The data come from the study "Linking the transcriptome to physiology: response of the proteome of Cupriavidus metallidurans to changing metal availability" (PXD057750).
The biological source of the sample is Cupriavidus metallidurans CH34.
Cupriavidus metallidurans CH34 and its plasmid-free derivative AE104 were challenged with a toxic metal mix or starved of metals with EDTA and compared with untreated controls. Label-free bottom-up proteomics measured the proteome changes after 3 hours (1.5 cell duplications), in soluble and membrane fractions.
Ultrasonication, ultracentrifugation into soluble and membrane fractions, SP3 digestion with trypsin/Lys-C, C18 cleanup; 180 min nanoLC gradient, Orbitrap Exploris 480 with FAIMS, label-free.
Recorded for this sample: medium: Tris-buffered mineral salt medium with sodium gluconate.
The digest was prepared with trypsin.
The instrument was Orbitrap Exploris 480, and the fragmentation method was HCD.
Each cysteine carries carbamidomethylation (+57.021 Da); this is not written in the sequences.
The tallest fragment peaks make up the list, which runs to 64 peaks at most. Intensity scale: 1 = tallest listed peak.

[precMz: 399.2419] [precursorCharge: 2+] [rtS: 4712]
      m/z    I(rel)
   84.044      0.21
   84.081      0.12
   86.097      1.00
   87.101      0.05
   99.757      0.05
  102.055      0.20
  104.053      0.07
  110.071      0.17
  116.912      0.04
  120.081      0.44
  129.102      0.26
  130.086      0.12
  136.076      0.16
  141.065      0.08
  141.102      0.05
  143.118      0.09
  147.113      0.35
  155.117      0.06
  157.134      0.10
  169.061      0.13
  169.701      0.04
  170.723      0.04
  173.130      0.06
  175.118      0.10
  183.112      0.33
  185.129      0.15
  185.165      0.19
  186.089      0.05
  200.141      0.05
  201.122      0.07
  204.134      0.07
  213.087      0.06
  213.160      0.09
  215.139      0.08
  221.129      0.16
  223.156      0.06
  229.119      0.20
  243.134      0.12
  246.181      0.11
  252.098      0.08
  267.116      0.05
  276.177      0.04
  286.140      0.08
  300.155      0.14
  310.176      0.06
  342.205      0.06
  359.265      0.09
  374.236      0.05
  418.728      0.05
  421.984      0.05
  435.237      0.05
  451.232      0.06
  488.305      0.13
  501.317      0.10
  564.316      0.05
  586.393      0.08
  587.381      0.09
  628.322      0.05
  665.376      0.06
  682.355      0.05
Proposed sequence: [Gln->pyro-Glu]-QVVELVK
Conf.: near certain
Formula: C37H64N8O11 | Bonds covered: 5 of 6 | From protein: Aminotransferase (tyrB, Q1LPM2) | Taxon: Cupriavidus metallidurans | Precursor neutral mass: 796.469 Da | Order not shown by the fragments: Q1-V2
Fragment assignments: 84.04 (a1) | 84.08 (K-17 immonium) | 86.10 (L/I immonium) | 87.10 (L/I immonium iso1) | 102.06 (E immonium) | 129.10 (y1-18) | 130.09 (y1-17) | 147.11 (y1) | 183.11 (a2) | 246.18 (y2) | 310.18 (b3) | 359.27 (y3) | 488.31 (y4) | 587.38 (y5)